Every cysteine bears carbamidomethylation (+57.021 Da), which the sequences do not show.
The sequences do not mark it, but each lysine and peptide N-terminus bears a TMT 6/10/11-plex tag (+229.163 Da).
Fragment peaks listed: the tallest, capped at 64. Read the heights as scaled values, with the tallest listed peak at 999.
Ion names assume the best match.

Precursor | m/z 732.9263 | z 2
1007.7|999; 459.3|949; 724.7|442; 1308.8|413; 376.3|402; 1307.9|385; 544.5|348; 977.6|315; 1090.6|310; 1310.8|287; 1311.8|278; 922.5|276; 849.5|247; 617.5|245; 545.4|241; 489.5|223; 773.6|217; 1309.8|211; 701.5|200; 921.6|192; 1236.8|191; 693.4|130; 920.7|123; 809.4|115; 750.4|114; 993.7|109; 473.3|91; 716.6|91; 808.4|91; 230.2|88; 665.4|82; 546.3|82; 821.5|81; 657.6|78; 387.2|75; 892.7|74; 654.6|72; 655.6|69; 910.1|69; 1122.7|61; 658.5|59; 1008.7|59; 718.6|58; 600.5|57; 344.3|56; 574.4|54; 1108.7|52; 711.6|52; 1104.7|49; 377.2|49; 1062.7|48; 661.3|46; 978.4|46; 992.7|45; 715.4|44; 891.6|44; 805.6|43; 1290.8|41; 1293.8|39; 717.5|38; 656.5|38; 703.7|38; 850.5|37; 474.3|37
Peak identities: 376.3: y1 +K, 544.5: y3 +PA, 657.6: y4 +L, 891.6: y6 +SF, 992.7: y7 +T, 344.3: b1 +N, 473.3: b2 +E, 574.4: b3 +T, 661.3: b4 +S, 808.4: b5 +F, 921.6: b6 +L, 1104.7: y8-NH3, 377.2: y1 M+1, 474.3: b2 M+1
Possible sequences:
* NETSFLPAK - 90%
Chemical formula: C61[13C]8H111N13[15N]2O19 | Share of listed intensity explained: 16% | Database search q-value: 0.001 | Protein: ATP-dependent DNA helicase DDX31 (DDX31, Q9H8H2) | Taxon: Homo sapiens | Order not shown by the fragments: P7-A8

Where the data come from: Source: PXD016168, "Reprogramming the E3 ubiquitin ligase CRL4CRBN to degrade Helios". Taxon: Homo sapiens. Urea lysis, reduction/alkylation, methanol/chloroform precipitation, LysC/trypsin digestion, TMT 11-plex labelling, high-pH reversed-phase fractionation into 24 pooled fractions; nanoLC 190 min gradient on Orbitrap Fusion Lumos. Sample details: run type: fraction series; strain: Jurkat; material: cells; health: T-cell acute lymphoblastic leukemia cell line; time: 4 hours; tmt channels: vehicle (DMSO) x3, ALV1 1 µM, ALV2 1 µM; fraction: 15. The protease used was trypsin. Data were collected with CID fragmentation on Orbitrap Fusion Lumos. The fragment scans are low resolution (about ±0.5 m/z).